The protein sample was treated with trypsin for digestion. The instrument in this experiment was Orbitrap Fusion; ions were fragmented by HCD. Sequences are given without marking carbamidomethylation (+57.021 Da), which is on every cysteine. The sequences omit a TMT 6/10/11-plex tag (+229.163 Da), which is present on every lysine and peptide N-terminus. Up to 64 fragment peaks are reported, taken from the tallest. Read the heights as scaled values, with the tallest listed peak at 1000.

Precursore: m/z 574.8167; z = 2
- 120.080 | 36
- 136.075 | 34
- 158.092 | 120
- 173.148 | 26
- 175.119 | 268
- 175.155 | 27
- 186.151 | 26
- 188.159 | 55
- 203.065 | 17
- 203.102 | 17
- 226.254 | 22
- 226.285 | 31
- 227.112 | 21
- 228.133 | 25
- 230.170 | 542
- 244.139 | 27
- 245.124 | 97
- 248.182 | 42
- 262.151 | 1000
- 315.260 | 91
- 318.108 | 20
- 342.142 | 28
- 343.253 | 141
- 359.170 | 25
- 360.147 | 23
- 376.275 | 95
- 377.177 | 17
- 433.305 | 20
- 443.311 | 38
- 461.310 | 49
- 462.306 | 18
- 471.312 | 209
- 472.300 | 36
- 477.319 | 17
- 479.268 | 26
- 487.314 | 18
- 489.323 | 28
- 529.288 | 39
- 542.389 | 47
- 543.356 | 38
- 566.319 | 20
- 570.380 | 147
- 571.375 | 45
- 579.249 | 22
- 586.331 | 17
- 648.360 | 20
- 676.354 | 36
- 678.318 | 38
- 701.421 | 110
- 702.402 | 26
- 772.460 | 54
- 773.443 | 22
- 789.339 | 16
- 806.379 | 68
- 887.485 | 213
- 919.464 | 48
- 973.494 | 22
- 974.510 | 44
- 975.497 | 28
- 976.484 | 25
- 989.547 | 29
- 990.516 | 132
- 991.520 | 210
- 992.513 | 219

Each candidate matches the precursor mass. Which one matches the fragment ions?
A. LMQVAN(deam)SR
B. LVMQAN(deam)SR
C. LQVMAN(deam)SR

Candidate C, LQVMAN(deam)SR. The b and y ions that match come to 9 for A, 9 for B and 13 for C.

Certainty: near certain
Peaks accounted for:
| m/z | ion |
|---|---|
| 262.151 | y2 |
| 230.170 | cleaved tag |
| 175.119 | y1 |
| 887.485 | b6 |
| 471.312 | b2 |
| 570.380 | b3 |
| 343.253 | b1 |
| 158.092 | y1-NH3 |
| 701.421 | b4 |
| 245.124 | y2-NH3 |
| 315.260 | a1 |
| 806.379 | y7 |
| 772.460 | b5 |
| 542.389 | a3 |
| 974.510 | b7 |
| 678.318 | y6 |
| 244.139 | y2-H2O |
| 228.133 | QV internal |
| 359.170 | y3-H2O |
| 360.147 | y3-NH3 |
| 579.249 | y5 |
| 377.177 | y3 |
| 203.065 | N(deam)S internal |